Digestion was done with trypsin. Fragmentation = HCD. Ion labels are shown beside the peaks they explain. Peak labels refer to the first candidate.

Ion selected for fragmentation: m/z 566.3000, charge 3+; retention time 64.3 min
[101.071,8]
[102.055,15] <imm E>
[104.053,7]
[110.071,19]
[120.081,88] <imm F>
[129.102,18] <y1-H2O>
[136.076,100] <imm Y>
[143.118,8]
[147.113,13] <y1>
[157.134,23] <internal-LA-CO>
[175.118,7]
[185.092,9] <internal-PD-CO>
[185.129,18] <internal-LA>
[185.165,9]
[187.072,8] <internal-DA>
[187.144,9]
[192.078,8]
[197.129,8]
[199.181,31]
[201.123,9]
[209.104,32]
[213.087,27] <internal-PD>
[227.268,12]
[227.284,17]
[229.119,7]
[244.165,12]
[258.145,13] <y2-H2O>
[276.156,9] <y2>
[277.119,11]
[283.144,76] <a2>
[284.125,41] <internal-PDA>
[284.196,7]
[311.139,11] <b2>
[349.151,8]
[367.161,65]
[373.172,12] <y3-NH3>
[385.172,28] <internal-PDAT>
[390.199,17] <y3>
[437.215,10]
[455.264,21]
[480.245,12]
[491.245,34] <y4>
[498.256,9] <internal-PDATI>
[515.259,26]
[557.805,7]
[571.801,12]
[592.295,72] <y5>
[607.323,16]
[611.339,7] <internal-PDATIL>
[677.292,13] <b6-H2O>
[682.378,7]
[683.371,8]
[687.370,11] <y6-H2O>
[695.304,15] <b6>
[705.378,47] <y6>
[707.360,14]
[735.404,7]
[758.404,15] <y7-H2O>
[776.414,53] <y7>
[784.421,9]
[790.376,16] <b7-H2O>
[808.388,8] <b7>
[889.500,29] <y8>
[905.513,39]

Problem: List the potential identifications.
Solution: {"YFPDATILALTTNEK": "very high"}

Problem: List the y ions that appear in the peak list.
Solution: y1, y2, y3, y4, y5, y6, y7 and y8.